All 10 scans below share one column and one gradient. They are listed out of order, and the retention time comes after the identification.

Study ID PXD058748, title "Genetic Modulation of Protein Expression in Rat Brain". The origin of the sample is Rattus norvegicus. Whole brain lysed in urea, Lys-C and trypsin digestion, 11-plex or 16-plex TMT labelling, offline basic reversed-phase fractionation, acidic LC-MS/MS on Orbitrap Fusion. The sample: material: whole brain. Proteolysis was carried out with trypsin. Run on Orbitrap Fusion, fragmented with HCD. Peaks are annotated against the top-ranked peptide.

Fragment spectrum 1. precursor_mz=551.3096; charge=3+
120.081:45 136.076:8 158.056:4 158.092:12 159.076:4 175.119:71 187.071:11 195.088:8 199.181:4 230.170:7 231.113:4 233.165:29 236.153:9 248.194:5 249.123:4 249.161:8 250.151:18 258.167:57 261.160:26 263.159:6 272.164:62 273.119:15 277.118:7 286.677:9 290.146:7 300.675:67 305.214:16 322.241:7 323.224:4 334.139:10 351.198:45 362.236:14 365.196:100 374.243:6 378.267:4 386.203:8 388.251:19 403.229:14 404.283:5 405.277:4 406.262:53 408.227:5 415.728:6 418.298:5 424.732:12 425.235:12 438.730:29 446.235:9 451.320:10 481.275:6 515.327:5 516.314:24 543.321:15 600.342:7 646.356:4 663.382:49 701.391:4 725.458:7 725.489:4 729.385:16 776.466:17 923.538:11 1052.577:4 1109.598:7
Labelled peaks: 175.12 is y1, 290.15 is y2, 403.23 is y3, 516.31 is y4, 663.38 is y5, 776.47 is y6, 923.54 is y7, 1052.58 is y8, 1109.60 is y9, 406.26 is b1, 543.32 is b2, 272.16 is b2^2+, 600.34 is b3, 300.68 is b3^2+, 729.39 is b4, 365.20 is b4^2+, 438.73 is b5^2+, 158.09 is y1-17, 273.12 is y2-17, 386.20 is y3-17, 646.36 is y5-17, 263.16 is b2-18^2+, 378.27 is a1, 515.33 is a2, 701.39 is a4, 159.08 is int GE-28, 187.07 is int GE, 195.09 is int HG, 233.17 is int FI-28, 249.12 is int EF-28, 261.16 is int FI, 277.12 is int EF, 334.14 is int GEF, 374.24 is int IFL, 408.23 is int FIF, 120.08 is Imm-F, 305.21 is whole tag
Best match: [TMTpro]-THGEFIFLIDR
Match probability: 99%
RT (min): 63.1

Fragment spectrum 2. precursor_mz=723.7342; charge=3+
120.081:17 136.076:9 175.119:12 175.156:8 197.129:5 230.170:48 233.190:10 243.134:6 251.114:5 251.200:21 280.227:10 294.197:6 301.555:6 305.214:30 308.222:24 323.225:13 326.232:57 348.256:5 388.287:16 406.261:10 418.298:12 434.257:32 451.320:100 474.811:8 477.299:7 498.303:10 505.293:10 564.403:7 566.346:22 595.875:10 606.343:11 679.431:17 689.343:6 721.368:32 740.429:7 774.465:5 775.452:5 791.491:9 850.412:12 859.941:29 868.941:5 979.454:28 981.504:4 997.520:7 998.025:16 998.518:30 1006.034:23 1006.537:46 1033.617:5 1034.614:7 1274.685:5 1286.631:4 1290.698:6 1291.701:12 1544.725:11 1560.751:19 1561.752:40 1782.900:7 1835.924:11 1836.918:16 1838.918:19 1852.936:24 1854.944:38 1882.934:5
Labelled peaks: 451.32 is y1, 566.35 is y2, 679.43 is y3, 474.81 is y5^2+, 595.88 is y7^2+, 434.26 is b1, 505.29 is b2, 606.34 is b3, 721.37 is b4, 850.41 is b5, 979.45 is b6, 689.34 is b9^2+, 859.94 is b12^2+, 406.26 is a1, 477.30 is a2, 498.30 is int RILD, 305.21 is whole tag
Best match: [TMTpro]-EATDEELERILDK[TMTpro]
Match probability: 99%
RT (min): 67.3

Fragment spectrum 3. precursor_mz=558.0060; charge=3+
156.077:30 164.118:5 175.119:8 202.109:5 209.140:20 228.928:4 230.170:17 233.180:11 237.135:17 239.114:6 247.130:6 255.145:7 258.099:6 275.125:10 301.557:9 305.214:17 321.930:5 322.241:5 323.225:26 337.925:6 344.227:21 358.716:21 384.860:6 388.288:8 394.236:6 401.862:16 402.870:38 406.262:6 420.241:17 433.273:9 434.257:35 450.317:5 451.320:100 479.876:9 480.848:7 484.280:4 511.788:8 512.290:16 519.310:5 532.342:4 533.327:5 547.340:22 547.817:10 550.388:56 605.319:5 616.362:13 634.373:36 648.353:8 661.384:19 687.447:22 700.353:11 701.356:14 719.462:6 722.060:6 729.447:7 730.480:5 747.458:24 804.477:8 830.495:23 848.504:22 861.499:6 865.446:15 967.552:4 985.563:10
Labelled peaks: 451.32 is y1, 550.39 is y2, 687.45 is y3, 344.23 is y3^2+, 434.26 is b1, 547.34 is b2, 634.37 is b3, 747.46 is b4, 848.50 is b5, 985.56 is b6, 616.36 is b3-18, 729.45 is b4-18, 830.50 is b5-18, 967.55 is b6-18, 484.28 is b6-18^2+, 406.26 is a1, 719.46 is a4, 209.14 is int HV-28, 237.14 is int HV, 239.11 is int TH, 247.13 is int HH-28, 275.13 is int HH, 305.21 is whole tag
Best match: [TMTpro]-EISITHHVK[TMTpro]
Match probability: 99%
RT (min): 21.2

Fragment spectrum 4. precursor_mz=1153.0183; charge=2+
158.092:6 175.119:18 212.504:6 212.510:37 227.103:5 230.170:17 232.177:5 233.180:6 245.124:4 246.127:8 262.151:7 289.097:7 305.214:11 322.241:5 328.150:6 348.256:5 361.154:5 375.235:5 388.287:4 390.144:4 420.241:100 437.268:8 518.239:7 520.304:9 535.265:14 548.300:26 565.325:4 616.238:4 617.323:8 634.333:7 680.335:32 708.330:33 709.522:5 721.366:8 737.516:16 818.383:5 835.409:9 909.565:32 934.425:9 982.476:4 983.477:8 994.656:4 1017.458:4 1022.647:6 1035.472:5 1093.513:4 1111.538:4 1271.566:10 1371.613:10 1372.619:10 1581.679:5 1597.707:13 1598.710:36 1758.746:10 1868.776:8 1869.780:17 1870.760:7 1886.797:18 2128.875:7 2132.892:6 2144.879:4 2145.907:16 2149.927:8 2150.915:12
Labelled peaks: 175.12 is y1, 262.15 is y2, 375.24 is y3, 535.27 is y4, 634.33 is y5, 721.37 is y6, 835.41 is y7, 982.48 is y8, 1371.61 is y11, 1597.71 is y13, 420.24 is b1, 548.30 is b2, 708.33 is b3, 934.43 is b5, 1035.47 is b6, 158.09 is y1-17, 245.12 is y2-17, 518.24 is y4-17, 818.38 is y7-17, 1093.51 is y9-17, 1868.78 is y15-17, 1017.46 is b6-18, 520.30 is a2, 680.34 is a3, 227.10 is int PE, 289.10 is int QC[Carbamidomethyl], 328.15 is int PET, 361.15 is int C[Carbamidomethyl]LS, 390.14 is int TC[Carbamidomethyl]Q, 616.24 is int PETC[Carbamidomethyl]Q, 305.21 is whole tag, 1372.62 is y11 13C, 1869.78 is y15-17 13C
Best match: [TMTpro]-DQC[Carbamidomethyl]PETC[Carbamidomethyl]QFNSVC[Carbamidomethyl]LSR
Match probability: 99%
RT (min): 39.5

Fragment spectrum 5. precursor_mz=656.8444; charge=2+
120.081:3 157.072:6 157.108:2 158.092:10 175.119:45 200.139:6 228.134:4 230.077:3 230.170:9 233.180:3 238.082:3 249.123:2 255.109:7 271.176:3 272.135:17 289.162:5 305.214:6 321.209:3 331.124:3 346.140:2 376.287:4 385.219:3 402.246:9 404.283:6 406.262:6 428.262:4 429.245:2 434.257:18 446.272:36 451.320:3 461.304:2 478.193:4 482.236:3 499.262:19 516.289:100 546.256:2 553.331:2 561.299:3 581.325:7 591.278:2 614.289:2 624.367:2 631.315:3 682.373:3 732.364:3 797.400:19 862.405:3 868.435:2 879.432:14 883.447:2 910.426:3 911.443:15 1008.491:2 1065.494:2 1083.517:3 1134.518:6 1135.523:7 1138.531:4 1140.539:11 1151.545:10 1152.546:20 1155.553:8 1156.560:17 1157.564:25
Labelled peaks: 175.12 is y1, 289.16 is y2, 402.25 is y3, 516.29 is y4, 631.32 is y5, 732.36 is y6, 879.43 is y7, 434.26 is b1, 581.33 is b2, 682.37 is b3, 797.40 is b4, 911.44 is b5, 157.11 is y1-18, 158.09 is y1-17, 272.14 is y2-17, 385.22 is y3-17, 499.26 is y4-17, 614.29 is y5-17, 862.41 is y7-17, 406.26 is a1, 553.33 is a2, 883.45 is a5, 200.14 is int NI-28, 228.13 is int NI, 230.08 is int DN, 249.12 is int FT, 331.12 is int TDN, 478.19 is int FTDN, 120.08 is Imm-F, 305.21 is whole tag
Best match: [TMTpro]-EFTDNINR
Match probability: 99%
RT (min): 24.1

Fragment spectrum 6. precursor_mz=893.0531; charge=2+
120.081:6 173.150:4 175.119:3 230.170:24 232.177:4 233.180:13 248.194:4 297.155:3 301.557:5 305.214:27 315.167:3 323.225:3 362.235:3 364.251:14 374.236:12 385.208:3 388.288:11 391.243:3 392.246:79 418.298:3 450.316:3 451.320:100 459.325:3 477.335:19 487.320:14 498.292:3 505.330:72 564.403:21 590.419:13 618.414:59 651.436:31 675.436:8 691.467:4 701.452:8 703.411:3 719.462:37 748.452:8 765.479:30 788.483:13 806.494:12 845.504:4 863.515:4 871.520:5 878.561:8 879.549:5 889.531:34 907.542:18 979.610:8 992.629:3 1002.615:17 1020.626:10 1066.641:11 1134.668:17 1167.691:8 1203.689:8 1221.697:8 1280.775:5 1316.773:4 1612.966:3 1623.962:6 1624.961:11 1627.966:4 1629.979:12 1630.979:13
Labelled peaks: 451.32 is y1, 564.40 is y2, 651.44 is y3, 765.48 is y4, 878.56 is y5, 979.61 is y6, 1066.64 is y7, 1167.69 is y8, 1280.78 is y9, 392.25 is b1, 505.33 is b2, 618.41 is b3, 719.46 is b4, 806.49 is b5, 907.54 is b6, 1020.63 is b7, 1134.67 is b8, 1221.70 is b9, 748.45 is y4-17, 487.32 is b2-18, 701.45 is b4-18, 788.48 is b5-18, 889.53 is b6-18, 1002.62 is b7-18, 1203.69 is b9-18, 1316.77 is b10-18, 364.25 is a1, 477.34 is a2, 590.42 is a3, 691.47 is a4, 879.55 is a6, 992.63 is a7, 297.16 is int INS-18, 315.17 is int INS, 305.21 is whole tag
Best match: [TMTpro]-SLLTSTINSIK[TMTpro]
Match probability: 99%
RT (min): 74.6

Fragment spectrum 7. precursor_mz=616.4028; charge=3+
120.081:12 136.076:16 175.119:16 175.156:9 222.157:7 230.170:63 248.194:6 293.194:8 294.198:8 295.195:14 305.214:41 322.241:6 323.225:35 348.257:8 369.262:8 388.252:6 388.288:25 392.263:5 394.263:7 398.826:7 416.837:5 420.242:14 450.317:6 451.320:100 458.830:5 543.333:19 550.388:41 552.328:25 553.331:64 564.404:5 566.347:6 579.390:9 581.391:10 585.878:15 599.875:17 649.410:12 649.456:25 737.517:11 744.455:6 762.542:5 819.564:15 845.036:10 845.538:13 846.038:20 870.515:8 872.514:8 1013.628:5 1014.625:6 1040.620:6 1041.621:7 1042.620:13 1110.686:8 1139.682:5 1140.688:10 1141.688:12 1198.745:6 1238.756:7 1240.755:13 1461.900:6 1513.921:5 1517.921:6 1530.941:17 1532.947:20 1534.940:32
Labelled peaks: 451.32 is y1, 550.39 is y2, 649.46 is y3, 762.54 is y4, 819.56 is y5, 1110.69 is y7, 737.52 is b1, 369.26 is b1^2+, 543.33 is b4^2+, 1198.75 is b5, 599.88 is b5^2+, 649.41 is b6^2+, 136.08 is Imm-Y, 305.21 is whole tag
Best match: [TMTpro]-K[TMTpro]YQGLVVK[TMTpro]
Match probability: 99%
RT (min): 42.1

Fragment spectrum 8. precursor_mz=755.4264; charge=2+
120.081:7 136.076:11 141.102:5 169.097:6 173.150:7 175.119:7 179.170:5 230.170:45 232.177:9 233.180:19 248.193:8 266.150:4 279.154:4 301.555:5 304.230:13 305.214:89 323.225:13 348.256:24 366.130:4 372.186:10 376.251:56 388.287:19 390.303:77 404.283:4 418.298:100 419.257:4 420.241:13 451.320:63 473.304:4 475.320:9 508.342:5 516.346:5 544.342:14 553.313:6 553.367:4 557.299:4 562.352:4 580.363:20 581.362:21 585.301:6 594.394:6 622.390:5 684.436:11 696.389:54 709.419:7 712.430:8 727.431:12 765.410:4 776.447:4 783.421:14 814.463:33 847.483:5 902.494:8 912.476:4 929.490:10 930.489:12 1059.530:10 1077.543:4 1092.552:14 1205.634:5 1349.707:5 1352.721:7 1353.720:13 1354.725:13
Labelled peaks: 451.32 is y1, 580.36 is y2, 727.43 is y3, 814.46 is y4, 929.49 is y5, 1092.55 is y6, 418.30 is b1, 581.36 is b2, 696.39 is b3, 783.42 is b4, 930.49 is b5, 1059.53 is b6, 562.35 is y2-18, 709.42 is y3-18, 765.41 is b4-18, 912.48 is b5-18, 390.30 is a1, 553.37 is a2, 902.49 is a5, 366.13 is int YDS, 120.08 is Imm-F, 136.08 is Imm-Y, 305.21 is whole tag
Best match: [TMTpro]-IYDSFEK[TMTpro]
Match probability: 99%
RT (min): 50.5

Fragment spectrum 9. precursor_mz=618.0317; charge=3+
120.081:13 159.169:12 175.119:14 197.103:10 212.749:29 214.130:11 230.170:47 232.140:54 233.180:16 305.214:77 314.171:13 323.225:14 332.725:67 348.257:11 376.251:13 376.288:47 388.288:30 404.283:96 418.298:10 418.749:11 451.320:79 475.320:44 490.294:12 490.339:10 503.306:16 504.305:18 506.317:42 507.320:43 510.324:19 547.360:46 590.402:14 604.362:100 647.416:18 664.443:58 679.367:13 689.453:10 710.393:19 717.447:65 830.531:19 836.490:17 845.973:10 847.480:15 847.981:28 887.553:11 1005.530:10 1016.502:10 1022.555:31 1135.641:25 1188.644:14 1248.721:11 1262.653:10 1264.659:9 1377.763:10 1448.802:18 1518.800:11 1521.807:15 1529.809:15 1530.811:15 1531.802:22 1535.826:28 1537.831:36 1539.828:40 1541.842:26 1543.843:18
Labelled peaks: 451.32 is y1, 664.44 is y3, 332.73 is y3^2+, 836.49 is y5, 418.75 is y5^2+, 1022.56 is y7, 1135.64 is y8, 1248.72 is y9, 1377.76 is y10, 1448.80 is y11, 404.28 is b1, 475.32 is b2, 604.36 is b3, 717.45 is b4, 830.53 is b5, 887.55 is b6, 1188.64 is b9, 647.42 is y3-17, 1005.53 is y7-17, 376.29 is a1, 689.45 is a4, 214.13 is int GR, 314.17 is int AEL, 305.21 is whole tag
Best match: [TMTpro]-VAELLGEGDGRK[TMTpro]
Match probability: 99%
RT (min): 49.7

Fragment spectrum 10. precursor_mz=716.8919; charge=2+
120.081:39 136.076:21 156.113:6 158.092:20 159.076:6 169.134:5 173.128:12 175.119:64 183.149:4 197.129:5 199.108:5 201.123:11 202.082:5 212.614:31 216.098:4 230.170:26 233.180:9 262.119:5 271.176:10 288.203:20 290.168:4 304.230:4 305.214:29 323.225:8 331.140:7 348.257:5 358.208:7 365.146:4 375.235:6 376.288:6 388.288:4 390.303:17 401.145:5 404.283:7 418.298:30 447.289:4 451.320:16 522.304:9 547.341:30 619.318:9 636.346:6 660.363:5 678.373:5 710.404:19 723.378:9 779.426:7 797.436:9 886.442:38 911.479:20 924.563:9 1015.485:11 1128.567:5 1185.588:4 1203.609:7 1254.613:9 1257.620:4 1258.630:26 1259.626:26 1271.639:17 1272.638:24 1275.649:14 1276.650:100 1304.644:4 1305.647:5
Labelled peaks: 175.12 is y1, 288.20 is y2, 375.24 is y3, 522.30 is y4, 636.35 is y5, 723.38 is y6, 886.44 is y7, 1015.49 is y8, 418.30 is b1, 547.34 is b2, 710.40 is b3, 797.44 is b4, 911.48 is b5, 158.09 is y1-17, 271.18 is y2-17, 358.21 is y3-17, 619.32 is y5-17, 779.43 is b4-18, 390.30 is a1, 173.13 is int SI-28, 201.12 is int SI, 202.08 is int SN, 262.12 is int NF, 365.15 is int YSN, 120.08 is Imm-F, 136.08 is Imm-Y, 305.21 is whole tag
Best match: [TMTpro]-LEYSNFSIR
Match probability: 99%
RT (min): 53.8